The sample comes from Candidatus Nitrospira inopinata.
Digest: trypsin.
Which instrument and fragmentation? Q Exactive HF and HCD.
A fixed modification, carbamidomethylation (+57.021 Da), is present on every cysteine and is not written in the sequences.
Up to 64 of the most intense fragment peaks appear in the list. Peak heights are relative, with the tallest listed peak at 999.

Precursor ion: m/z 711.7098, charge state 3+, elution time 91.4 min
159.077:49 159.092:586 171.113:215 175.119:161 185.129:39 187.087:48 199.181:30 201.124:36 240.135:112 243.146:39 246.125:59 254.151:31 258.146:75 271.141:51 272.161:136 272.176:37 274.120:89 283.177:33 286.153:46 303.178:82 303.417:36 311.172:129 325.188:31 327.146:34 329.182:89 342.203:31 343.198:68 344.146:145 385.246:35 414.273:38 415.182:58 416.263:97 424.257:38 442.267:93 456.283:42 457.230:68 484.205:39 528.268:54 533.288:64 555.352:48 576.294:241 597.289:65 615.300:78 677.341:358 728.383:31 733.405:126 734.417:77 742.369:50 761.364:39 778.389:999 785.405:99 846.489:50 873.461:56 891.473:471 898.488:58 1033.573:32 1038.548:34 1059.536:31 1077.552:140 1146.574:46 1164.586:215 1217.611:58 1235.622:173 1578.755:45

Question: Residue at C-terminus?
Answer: R (arginine).

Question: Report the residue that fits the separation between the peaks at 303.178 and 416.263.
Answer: gap=113.085; residue=leucine or isoleucine (L/I); residue mass=113.084

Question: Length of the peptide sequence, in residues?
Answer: The peptide is 19 residues long.

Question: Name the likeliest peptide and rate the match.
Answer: AVSALLDDIASWLTTCLQR (prob. 99%)

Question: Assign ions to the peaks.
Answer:
y1 +R 175.119
y2 +Q 303.178
y3 +L 416.263
y4 +C 576.294
y5 +T 677.341
y6 +T 778.389
y7 +L 891.473
y8 +W 1077.552
y9 +S 1164.586
y10 +A 1235.622
y13 +DDI 1578.755
b2 +AV 171.113
b3 +S 258.146
b4 +A 329.182
b5 +L 442.267
b6 +L 555.352
b8 +DD 785.405
b9 +I 898.488
y2-NH3 286.153
y6-NH3 761.364
y7-H2O 873.461
y8-H2O 1059.536
y9-H2O 1146.574
y10-H2O 1217.611
b3-H2O 240.135
b4-H2O 311.172
b5-H2O 424.257
b11-H2O 1038.548
a5 414.273
int(SA) 159.077
int(AL) 185.129
int(SW-CO) 246.125
int(SAL-H2O) 254.151
int(SAL) 272.161
int(SW) 274.120
int(LLD) 342.203
int(LDD) 344.146
int(SALL) 385.246
int(DDIA) 415.182
int(LLDD) 457.230
immonium W 159.092

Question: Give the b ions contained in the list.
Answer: b2, b3, b4, b5, b6, b8 and b9.